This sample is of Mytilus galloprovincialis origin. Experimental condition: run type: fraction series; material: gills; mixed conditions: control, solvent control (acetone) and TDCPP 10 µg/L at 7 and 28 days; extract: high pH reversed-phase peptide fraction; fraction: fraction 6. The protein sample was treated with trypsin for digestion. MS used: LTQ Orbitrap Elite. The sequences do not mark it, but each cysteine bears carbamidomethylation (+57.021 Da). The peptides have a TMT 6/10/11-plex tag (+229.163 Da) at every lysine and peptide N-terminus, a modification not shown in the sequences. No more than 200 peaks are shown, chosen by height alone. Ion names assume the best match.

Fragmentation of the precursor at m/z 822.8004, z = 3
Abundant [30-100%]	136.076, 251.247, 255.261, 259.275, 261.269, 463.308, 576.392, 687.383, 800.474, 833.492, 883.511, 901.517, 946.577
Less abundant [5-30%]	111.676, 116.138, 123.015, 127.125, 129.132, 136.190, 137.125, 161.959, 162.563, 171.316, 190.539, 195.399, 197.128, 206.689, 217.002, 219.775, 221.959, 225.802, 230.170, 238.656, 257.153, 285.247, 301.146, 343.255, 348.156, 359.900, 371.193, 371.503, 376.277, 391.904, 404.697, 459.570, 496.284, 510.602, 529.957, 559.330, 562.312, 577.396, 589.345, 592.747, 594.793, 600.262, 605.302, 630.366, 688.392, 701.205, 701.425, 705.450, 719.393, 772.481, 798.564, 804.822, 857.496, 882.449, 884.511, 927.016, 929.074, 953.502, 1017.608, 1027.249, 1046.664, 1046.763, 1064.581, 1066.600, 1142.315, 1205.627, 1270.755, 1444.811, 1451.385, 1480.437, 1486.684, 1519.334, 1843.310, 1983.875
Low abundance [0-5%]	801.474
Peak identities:
376.277	y1 +K
463.308	y2 +S
576.392	y3 +L
833.492	y5 +EQ
946.577	y6 +I
1017.608	y7 +A
343.255	b1 +I
559.330	b3 +TD
630.366	b4 +A
687.383	b5 +G
800.474	b6 +L
901.517	b7 +T
1064.581	b8 +Y
883.511	b7-H2O
772.481	a6
371.193	int IEQ
136.076	imm(Y)
230.170	cleaved tag
127.125	reporter
129.132	reporter
577.396	y3 isotope
688.392	b5 isotope
801.474	b6 isotope
884.511	b7-H2O isotope
Hits:
  ITDAGLTYASQVAIEQLSK, probability 99%
PTMs: only the fixed ones
Calculated mass: 2465.3783 Da
Precursor mass error: +0.4 ppm
Matched intensity: 53%
Source protein: Lipopolysaccharide-binding protein (MGAL_10B017390, A0A8B6E9N0)
Species: Mytilus galloprovincialis
Measured neutral mass: 2465.379 Da